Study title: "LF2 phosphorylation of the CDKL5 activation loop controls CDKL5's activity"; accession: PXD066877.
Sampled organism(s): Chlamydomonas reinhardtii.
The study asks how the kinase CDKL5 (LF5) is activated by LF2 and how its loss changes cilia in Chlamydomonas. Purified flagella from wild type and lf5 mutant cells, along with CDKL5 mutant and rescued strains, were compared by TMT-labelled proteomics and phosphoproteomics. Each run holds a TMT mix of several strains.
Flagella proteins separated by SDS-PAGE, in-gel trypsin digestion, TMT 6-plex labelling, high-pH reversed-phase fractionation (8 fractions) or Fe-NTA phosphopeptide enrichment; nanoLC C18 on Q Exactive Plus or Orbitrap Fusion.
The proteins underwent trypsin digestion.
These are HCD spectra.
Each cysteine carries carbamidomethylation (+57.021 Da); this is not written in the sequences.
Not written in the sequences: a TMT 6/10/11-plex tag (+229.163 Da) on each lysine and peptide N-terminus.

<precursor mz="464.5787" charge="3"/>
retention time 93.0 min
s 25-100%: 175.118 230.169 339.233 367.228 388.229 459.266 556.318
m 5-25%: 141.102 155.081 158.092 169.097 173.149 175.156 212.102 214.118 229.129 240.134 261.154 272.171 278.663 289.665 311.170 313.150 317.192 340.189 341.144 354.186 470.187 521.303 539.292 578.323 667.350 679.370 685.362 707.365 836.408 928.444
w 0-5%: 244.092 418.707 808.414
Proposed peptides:
#1 HPGGEEPAAAAR 99%
PTMs: only the fixed ones
Elemental formula: C56[13C]4H95N18[15N]O19
Calculated mass: 1390.7156 Da
Precursor error: -1.0 ppm
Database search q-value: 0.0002
Organism: Chlamydomonas reinhardtii
Marked peaks: 367.228 = b1; 556.318 = y6; 230.169 = intact tag; 459.266 = y5; 175.118 = y1; 339.233 = a1; 388.229 = y4; 289.665 = b4^2; 261.154 = b3^2; 354.186 = b5^2; 707.365 = b5; 141.102 = internal-PA-CO; 341.144 = internal-PGGE; 278.663 = y6^2; 169.097 = internal-PA; 212.102 = internal-PGG; 240.134 = internal-PAA; 578.323 = b4; 155.081 = internal-PG; 317.192 = y3; 928.444 = y10; 311.170 = internal-PAAA; 229.129 = y2-NH3; 158.092 = y1-NH3; 685.362 = y7; 679.370 = a5; 470.187 = internal-PGGEE; 539.292 = y6-NH3; 214.118 = internal-AAA; 667.350 = y7-H2O; 521.303 = b3; 836.408 = b6; 808.414 = a6; 244.092 = internal-GGE; 418.707 = b6^2